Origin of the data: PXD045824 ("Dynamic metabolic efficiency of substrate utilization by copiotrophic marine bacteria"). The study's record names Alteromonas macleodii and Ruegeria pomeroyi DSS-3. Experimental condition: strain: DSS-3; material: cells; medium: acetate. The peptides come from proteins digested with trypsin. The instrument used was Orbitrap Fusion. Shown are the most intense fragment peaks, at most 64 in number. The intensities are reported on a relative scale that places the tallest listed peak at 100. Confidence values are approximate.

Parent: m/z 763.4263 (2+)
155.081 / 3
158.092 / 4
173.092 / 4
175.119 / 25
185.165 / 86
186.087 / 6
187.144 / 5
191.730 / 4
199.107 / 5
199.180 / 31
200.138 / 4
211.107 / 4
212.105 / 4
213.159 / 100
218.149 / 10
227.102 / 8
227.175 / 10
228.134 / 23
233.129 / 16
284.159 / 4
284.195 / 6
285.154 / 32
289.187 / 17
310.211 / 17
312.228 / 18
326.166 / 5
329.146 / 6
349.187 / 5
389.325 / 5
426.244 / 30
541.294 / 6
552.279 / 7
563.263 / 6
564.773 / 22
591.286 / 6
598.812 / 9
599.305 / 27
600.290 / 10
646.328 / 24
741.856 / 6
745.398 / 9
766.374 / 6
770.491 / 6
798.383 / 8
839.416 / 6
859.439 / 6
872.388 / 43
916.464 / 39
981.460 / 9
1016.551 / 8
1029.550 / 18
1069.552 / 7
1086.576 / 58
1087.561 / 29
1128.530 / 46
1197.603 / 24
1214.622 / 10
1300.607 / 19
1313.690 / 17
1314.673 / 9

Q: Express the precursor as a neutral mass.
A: By the relation M = (m/z − 1.00728) × 2, M is 1524.838 Da.

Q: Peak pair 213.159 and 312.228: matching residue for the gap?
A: The two peaks differ by 99.069; this matches valine (V), residue mass 99.068.

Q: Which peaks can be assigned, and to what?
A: int. QG-CO (158.09); a2 (185.17); int. QG (186.09); y2-H2O (200.14); b2 (213.16); y2 (218.15); int. VQ (228.13); int. VQG (285.15); y3 (289.19); b3 (312.23); y4 (426.24); y12-NH3++ (599.31); y6 (646.33); y7 (745.40); y8 (859.44); y9 (916.46); y10 (1029.55); y11-NH3 (1069.55); y11 (1086.58); y12-NH3 (1197.60); y12 (1214.62); y13 (1313.69)

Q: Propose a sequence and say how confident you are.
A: VIVQGLGNVGYHAAK, 99%

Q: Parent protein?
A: Glutamate dehydrogenase (SPO1743, Q5LSM4, Ruegeria pomeroyi), residues 227 to 241.

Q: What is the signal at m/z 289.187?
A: m/z 289.187 is y3: the last 3 residues (AAK), charge 1+.